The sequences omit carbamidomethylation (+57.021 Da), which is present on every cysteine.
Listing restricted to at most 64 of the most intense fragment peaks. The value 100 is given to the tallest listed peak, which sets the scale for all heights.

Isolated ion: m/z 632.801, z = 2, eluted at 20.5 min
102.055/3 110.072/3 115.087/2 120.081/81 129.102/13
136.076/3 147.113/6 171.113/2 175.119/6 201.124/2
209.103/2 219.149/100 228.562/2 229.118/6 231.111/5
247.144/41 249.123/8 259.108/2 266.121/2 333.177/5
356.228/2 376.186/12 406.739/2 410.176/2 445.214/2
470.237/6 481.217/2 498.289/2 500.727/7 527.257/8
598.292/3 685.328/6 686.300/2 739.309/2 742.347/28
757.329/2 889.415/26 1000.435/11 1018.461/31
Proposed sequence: FVEFGSAGHADK
Confidence in the match: almost certain
Modified residues: none
Bonds covered: 9 of 11
Species: Caulobacter vibrioides
Measured neutral mass: 1263.587 Da
Ion assignments:
147.113 y1
333.177 y3
470.237 y4
527.257 y5
598.292 y6
685.328 y7
742.347 y8
889.415 y9
445.214 y9^2
1018.461 y10
247.144 b2
376.186 b3
129.102 y1-H2O
500.727 y10-H2O^2
219.149 a2
201.124 internal VE-CO
209.103 internal HA
229.118 internal VE
102.055 immonium E
110.072 immonium H
120.081 immonium F

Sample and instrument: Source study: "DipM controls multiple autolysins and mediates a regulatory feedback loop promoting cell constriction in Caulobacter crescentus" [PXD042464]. The sample was obtained from Caulobacter vibrioides. Sample details: strain: NA1000 derivative; material: cells; extract: anti-FLAG co-immunoprecipitation after formaldehyde crosslinking. Digestion: trypsin. Instrument and fragmentation method: Q Exactive Plus, HCD.